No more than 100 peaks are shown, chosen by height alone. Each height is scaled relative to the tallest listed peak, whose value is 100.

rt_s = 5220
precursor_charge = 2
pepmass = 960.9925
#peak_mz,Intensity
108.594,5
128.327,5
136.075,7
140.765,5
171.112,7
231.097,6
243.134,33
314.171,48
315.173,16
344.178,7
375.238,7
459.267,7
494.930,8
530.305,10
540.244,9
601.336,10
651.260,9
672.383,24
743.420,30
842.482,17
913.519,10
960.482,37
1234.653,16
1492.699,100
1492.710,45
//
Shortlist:
1. PM[Oxidation]EISLYSAAVAAAAANVR	strong
Modified residues: oxidation on M2; Molecular formula: C83H137N23O27S; Precursor error: -3.7 ppm; Cleavages seen: 8 of 18; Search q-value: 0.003; Protein: Vitellogenin (EOD39_12989, A0A662YPP2); Location: 796-814; Cleavage: one end was not made by the enzyme; Stretches of unproven order: P1-L6, Y7-A9, A16-R19
Annotation:
136.075 → imm(Y)
459.267 → y4
530.305 → y5
601.336 → y6
672.383 → y7
743.420 → y8
842.482 → y9
913.519 → y10
1234.653 → y13

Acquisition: The sample is from Acipenser baerii. The proteins were cleaved with trypsin. Data were collected on Orbitrap Exploris 480.